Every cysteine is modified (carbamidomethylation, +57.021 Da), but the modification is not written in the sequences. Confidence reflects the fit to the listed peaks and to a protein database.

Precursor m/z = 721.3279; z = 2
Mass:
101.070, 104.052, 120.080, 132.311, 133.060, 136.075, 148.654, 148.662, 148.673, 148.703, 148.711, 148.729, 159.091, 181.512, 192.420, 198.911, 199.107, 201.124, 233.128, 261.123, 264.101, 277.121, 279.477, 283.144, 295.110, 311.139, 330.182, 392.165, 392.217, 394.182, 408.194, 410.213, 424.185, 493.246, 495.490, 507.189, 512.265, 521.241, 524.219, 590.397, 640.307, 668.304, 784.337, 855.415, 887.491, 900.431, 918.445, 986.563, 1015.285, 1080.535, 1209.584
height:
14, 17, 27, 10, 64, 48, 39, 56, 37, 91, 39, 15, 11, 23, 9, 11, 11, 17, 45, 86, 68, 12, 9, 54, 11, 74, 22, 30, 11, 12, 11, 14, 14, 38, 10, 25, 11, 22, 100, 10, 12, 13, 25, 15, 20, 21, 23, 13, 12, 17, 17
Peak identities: imm M 104.05, imm F 120.08, y1 133.06, imm Y 136.08, internal VT 201.12, internal PY-CO 233.13, internal PY 261.12, y2 264.10, a2 283.14, internal YM 295.11, b2 311.14, internal PYM 392.17, internal FPY 408.19, b3 410.21, internal YPY 424.19, b4-H2O 493.25, y4-NH3 507.19, internal PYPY 521.24, y4 524.22, b5-H2O 640.31, y6 784.34, b7-H2O 900.43, b7 918.45
Best hit: YFVTFPYPYMN (prob. 99%)
PTMs: none | Monoisotopic mass: 1440.6424 Da | Precursor error: -0.8 ppm | Bonds covered: 6 of 10 | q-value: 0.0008 | Source protein: Leucine--tRNA ligase, cytoplasmic (LARS1, Q9P2J5) | Residues: 46-56 | Organism: Homo sapiens | Neutral mass: 1440.641 Da | Specificity: one end was not made by the enzyme

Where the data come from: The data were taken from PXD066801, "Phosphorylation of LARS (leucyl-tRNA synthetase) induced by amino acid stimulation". The sample analysed here came from Homo sapiens. Sample conditions: strain: HEK293T; material: cells; genotype: overexpression of FLAG-tagged LARS; extract: anti-FLAG affinity purification, in-gel digest of LARS band. Proteins were subjected to digestion with trypsin. Instrument | Orbitrap Eclipse.